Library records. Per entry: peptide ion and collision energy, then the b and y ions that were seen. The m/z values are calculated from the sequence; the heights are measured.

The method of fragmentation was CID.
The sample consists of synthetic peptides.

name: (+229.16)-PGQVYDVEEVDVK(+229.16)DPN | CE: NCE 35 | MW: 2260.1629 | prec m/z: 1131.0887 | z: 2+
|ProductMz|INTENSITY|ion|
|-----|-----|-----|
|512.3030|30|b(3)+|
|572.8060|40|y(8)++|
|611.3714|30|b(4)+|
|686.8615|10|y(10)++|
|702.3984|20|y(4)+|
|774.4348|20|b(5)+|
|801.4668|50|y(5)+|
|889.4617|130|b(6)+|
|916.4937|20|y(6)+|
|959.0221|120|b(13)++|
|967.9809|10|y(15)++|
|988.5301|30|b(7)+|
|1015.5621|20|y(7)+|
|1016.5356|999|b(14)++|
|1065.0620|20|b(15)++|
|1144.6047|20|y(8)+|
|1246.6154|30|b(9)+|
|1345.6837|20|b(10)+|
|1372.7157|40|y(10)+|
|1460.7107|100|b(11)+|
|1559.7791|20|b(12)+|
|1650.8060|10|y(12)+|
//

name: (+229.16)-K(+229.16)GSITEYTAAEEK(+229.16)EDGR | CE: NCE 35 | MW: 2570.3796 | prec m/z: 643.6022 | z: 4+
|ProductMz|INTENSITY|ion|
|-----|-----|-----|
|232.1404|110|y(2)+|
|347.1674|10|y(3)+|
|366.2444|20|b(3)++|
|417.2375|30|y(5)++|
|422.7865|20|b(4)++|
|473.3103|40|b(5)++|
|481.7589|40|y(6)++|
|537.8316|110|b(6)++|
|546.2802|10|y(7)++|
|617.3173|20|y(9)++|
|619.3633|70|b(7)++|
|667.8411|20|y(10)++|
|669.8871|70|b(8)++|
|699.3996|30|b(13)+++|
|705.4056|60|b(9)++|
|731.4816|20|b(3)+|
|740.9242|40|b(10)++|
|742.4138|80|b(14)+++|
|749.3727|50|y(11)++|
|780.7561|999|b(15)+++|
|799.7632|50|b(16)+++|
|805.4455|140|b(11)++|
|813.8940|20|y(12)++|
|864.4179|40|y(13)++|
|869.9668|40|b(12)++|
|1091.5530|10|y(7)+|
//

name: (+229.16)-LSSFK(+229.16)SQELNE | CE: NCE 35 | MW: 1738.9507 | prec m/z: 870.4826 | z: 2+
|ProductMz|INTENSITY|ion|
|-----|-----|-----|
|343.2543|70|b(1)+|
|430.2863|40|b(2)+|
|504.2300|10|y(4)+|
|511.3260|40|b(5)++|
|517.3184|30|b(3)+|
|554.8420|60|b(6)++|
|612.3271|30|y(8)++|
|618.8713|140|b(7)++|
|632.2886|20|y(5)+|
|655.8431|30|y(9)++|
|664.3867|50|b(4)+|
|683.3926|829|b(8)++|
|699.3591|30|y(10)++|
|719.3206|30|y(6)+|
|739.9346|509|b(9)++|
|796.9561|999|b(10)++|
|1021.6447|90|b(5)+|
|1076.5785|50|y(7)+|
|1108.6766|70|b(6)+|
|1223.6470|50|y(8)+|
|1236.7352|30|b(7)+|
|1310.6790|50|y(9)+|
|1365.7778|30|b(8)+|
|1397.7109|110|y(10)+|
|1478.8619|20|b(9)+|
//

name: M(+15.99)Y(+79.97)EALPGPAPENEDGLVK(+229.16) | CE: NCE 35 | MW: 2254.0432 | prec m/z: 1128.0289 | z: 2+
|ProductMz|INTENSITY|ion|
|-----|-----|-----|
|376.2757|80|y(1)+|
|391.0723|30|b(2)+|
|475.3441|30|y(2)+|
|520.1149|50|b(3)+|
|588.4282|20|y(3)+|
|591.1520|120|b(4)+|
|615.3324|10|y(9)++|
|645.4497|100|y(4)+|
|699.3773|10|y(11)++|
|704.2361|240|b(5)+|
|760.4766|50|y(5)+|
|776.4144|689|y(13)++|
|801.2889|10|b(6)+|
|832.9565|80|y(14)++|
|858.3104|40|b(7)+|
|868.4750|30|y(15)++|
|889.5192|40|y(6)+|
|932.9963|20|y(16)++|
|955.3631|10|b(8)+|
|1003.5621|60|y(7)+|
|1026.4003|200|b(9)+|
|1054.5111|60|y(17)++|
|1229.6575|340|y(9)+|
|1252.4956|30|b(11)+|
|1300.6946|10|y(10)+|
|1366.5385|20|b(12)+|
|1397.7474|70|y(11)+|
|1454.7688|50|y(12)+|
|1495.5811|20|b(13)+|
|1551.8217|999|y(13)+|
|1610.6080|40|b(14)+|
|1664.9056|20|y(14)+|
|1735.9427|10|y(15)+|
|1780.7135|10|b(16)+|
|1879.7820|50|b(17)+|
//

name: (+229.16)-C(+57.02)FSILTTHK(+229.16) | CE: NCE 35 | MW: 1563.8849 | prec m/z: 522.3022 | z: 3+
|ProductMz|INTENSITY|ion|
|-----|-----|-----|
|188.6415|10|y(1)++|
|257.1710|460|y(2)++|
|307.6948|260|y(3)++|
|358.2186|260|y(4)++|
|376.2757|999|y(1)+|
|390.2009|40|b(1)+|
|414.7607|140|y(5)++|
|471.3027|40|y(6)++|
|514.8187|250|y(7)++|
|537.2693|50|b(2)+|
|588.3529|30|y(8)++|
|595.3155|160|b(8)++|
|614.3823|440|y(3)+|
|624.3013|250|b(3)+|
|715.4300|370|y(4)+|
|737.3854|789|b(4)+|
|828.5141|50|y(5)+|
|850.4694|440|b(5)+|
|951.5171|150|b(6)+|
|1052.5648|90|b(7)+|
//

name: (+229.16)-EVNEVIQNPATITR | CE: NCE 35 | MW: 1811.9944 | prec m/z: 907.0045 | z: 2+
|ProductMz|INTENSITY|ion|
|-----|-----|-----|
|276.1666|30|y(2)+|
|359.2128|400|b(1)+|
|389.2507|40|y(3)+|
|458.2812|270|b(2)+|
|490.2984|70|y(4)+|
|561.3355|40|y(5)+|
|572.3242|290|b(3)+|
|658.3882|599|y(6)+|
|701.3668|899|b(4)+|
|772.4312|539|y(7)+|
|800.4351|999|b(5)+|
|900.4897|110|y(8)+|
|913.5192|370|b(6)+|
|1013.5738|759|y(9)+|
|1041.5778|500|b(7)+|
|1112.6422|599|y(10)+|
|1155.6207|629|b(8)+|
|1241.6848|240|y(11)+|
|1252.6735|20|b(9)+|
|1323.7106|80|b(10)+|
|1355.7278|559|y(12)+|
|1424.7583|50|b(11)+|
|1454.7961|460|y(13)+|
|1537.8423|10|b(12)+|
|1638.8900|100|b(13)+|
//

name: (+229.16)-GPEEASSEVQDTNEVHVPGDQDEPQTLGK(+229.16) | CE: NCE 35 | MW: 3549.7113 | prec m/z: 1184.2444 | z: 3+
|ProductMz|INTENSITY|ion|
|-----|-----|-----|
|433.2972|40|y(2)+|
|513.2870|50|b(3)+|
|546.3813|20|y(3)+|
|642.3297|60|b(4)+|
|647.4290|20|y(4)+|
|680.3513|40|y(10)++|
|713.3668|40|b(5)+|
|757.3884|90|y(12)++|
|800.3987|30|b(6)+|
|806.9226|40|y(13)++|
|872.5403|220|y(6)+|
|875.4521|40|y(14)++|
|887.4308|20|b(7)+|
|924.9863|30|y(15)++|
|969.9476|999|b(16)++|
|1001.5829|190|y(7)+|
|1016.4734|80|b(8)+|
|1019.4818|719|b(17)++|
|1068.0082|10|b(18)++|
|1097.0529|110|y(18)++|
|1115.5417|110|b(9)+|
|1116.6099|70|y(8)+|
|1154.0323|190|b(20)++|
|1218.0616|10|b(21)++|
|1243.6003|100|b(10)+|
|1244.6685|160|y(9)+|
|1268.1299|20|y(21)++|
|1275.5751|170|b(22)++|
|1340.0964|90|b(23)++|
|1358.6273|170|b(11)+|
|1359.6953|100|y(10)+|
|1416.7168|30|y(11)+|
|1459.6750|30|b(12)+|
|1513.7695|899|y(12)+|
|1519.7230|10|y(26)++|
|1559.7179|20|b(27)++|
|1573.7179|30|b(13)+|
|1588.2286|10|b(28)++|
|1612.8380|70|y(13)+|
|1632.7708|10|y(28)++|
|1702.7605|100|b(14)+|
|1749.8969|20|y(14)+|
|1801.8290|190|b(15)+|
|1938.8878|30|b(16)+|
//

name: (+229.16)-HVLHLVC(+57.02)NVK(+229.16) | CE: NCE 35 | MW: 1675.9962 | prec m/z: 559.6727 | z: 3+
|ProductMz|INTENSITY|ion|
|-----|-----|-----|
|358.7239|939|b(4)++|
|367.2291|40|b(1)+|
|375.2125|110|y(4)++|
|376.2757|739|y(1)+|
|415.2659|999|b(5)++|
|424.7467|40|y(5)++|
|464.8001|709|b(6)++|
|466.2975|110|b(2)+|
|475.3441|170|y(2)+|
|481.2887|70|y(6)++|
|544.8154|340|b(7)++|
|549.8182|130|y(7)++|
|579.3816|200|b(3)+|
|589.3871|300|y(3)+|
|601.8369|160|b(8)++|
|651.3712|300|b(9)++|
|655.8944|10|y(9)++|
|716.4405|260|b(4)+|
|749.4177|629|y(4)+|
|829.5246|80|b(5)+|
|848.4861|280|y(5)+|
|928.5930|30|b(6)+|
|961.5702|70|y(6)+|
//

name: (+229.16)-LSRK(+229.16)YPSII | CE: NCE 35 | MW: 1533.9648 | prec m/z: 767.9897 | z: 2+
|ProductMz|INTENSITY|ion|
|-----|-----|-----|
|343.2543|72|b(1)+|
|429.2708|51|y(4)+|
|430.2863|41|b(2)+|
|472.3263|113|b(4)++|
|553.8580|391|b(5)++|
|586.3874|62|b(3)+|
|592.3341|21|y(5)+|
|596.8662|41|y(8)++|
|602.3843|113|b(6)++|
|645.9003|834|b(7)++|
|702.4424|999|b(8)++|
|943.6453|31|b(4)+|
|949.5920|124|y(6)+|
|1105.6931|51|y(7)+|
|1106.7086|134|b(5)+|
|1192.7251|124|y(8)+|
|1290.7935|21|b(7)+|
//